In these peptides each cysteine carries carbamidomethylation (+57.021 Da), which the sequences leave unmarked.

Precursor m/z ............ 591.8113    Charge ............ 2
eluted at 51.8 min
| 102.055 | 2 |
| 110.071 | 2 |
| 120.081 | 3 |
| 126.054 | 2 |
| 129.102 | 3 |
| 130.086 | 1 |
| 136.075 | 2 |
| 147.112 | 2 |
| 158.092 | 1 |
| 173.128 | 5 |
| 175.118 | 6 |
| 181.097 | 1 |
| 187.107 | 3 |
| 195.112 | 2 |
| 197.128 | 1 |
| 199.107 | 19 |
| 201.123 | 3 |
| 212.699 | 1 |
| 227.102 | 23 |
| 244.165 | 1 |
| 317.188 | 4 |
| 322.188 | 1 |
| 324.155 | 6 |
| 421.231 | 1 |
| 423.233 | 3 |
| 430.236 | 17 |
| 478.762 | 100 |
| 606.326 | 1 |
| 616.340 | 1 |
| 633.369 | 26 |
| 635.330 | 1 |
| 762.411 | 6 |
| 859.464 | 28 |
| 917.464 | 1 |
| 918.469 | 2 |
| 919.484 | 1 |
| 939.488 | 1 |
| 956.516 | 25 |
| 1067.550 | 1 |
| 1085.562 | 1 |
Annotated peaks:
mz,ion
102.06,imm. E
120.08,imm. F
158.09,y1-NH3
175.12,y1
195.11,PP internal
199.11,a2
227.10,b2
317.19,y5(2+)
322.19,y2
324.16,b3
421.23,y7-H2O(2+)
423.23,y3
430.24,y7(2+)
478.76,y8(2+)
616.34,y5-NH3
633.37,y5
635.33,PPEPLT internal
762.41,y6
859.46,y7
939.49,y8-NH3
956.52,y8
1067.55,y9-H2O
1085.56,y9
Top candidate: PEPPEPLTFR [99%]
Mods: none | Theoretical neutral mass: 1181.6081 Da | Backbone bonds with an ion: 8 of 9 | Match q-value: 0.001 | Measured neutral mass: 1181.608 Da | Residues whose order the peaks leave open: P6-L7

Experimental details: Species in the dataset: Mus musculus and Rattus norvegicus. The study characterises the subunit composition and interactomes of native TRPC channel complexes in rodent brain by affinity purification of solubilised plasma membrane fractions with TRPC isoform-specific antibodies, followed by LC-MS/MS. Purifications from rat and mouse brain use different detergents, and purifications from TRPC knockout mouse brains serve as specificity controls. Sample conditions: material: brain plasma membrane-enriched fraction; genotype: TRPC1 knockout; treatment: affinity purification with anti-TRPC1 antibodies (1A+1B); extract: solubilised in ComplexioLyte CL-91. The protease here was trypsin.